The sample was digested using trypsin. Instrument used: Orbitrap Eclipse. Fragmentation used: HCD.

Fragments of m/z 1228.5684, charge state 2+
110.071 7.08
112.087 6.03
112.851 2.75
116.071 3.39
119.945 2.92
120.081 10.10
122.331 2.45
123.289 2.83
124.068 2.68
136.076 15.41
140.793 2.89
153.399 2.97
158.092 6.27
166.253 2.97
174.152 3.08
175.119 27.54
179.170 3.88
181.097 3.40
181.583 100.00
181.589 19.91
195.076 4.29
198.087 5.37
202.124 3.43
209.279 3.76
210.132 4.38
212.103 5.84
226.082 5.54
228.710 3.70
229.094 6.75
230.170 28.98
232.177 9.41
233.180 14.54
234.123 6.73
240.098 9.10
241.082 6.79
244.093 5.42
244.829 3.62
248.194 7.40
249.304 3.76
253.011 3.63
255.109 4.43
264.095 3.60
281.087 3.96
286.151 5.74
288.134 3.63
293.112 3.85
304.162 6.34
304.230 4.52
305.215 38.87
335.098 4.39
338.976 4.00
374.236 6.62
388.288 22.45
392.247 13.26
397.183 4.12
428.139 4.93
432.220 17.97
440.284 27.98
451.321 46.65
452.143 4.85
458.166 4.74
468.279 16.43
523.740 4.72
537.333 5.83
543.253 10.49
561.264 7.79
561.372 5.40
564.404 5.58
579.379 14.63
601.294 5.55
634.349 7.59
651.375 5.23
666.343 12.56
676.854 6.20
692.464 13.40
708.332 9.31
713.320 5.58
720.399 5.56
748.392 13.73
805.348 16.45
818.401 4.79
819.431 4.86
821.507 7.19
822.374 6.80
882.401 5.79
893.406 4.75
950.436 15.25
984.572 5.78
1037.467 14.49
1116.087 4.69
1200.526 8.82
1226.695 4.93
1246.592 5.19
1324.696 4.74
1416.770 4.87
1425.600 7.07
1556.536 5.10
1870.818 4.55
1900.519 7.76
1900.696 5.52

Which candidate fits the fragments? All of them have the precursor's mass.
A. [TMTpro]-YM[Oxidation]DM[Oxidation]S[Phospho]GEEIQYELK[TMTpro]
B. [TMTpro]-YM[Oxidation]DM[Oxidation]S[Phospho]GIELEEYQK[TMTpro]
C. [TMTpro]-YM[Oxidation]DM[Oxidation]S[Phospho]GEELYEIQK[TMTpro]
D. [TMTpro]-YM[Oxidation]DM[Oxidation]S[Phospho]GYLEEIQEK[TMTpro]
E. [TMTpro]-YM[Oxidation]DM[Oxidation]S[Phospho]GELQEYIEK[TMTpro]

Selected: C, [TMTpro]-YM[Oxidation]DM[Oxidation]S[Phospho]GEELYEIQK[TMTpro]. In terms of matched b and y ions, the counts are 5 for A, 3 for B, 7 for C, 3 for D and 3 for E.

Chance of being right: 0.99
Explained peaks:
immonium Y 136.076
intact tag 305.215
a1 440.284
y1 451.321
b1 468.279
y2-H2O 561.372
y2 579.379
b3-CH4SO 666.343
y3 692.464
y4 821.507
y5 984.572
y7 1226.695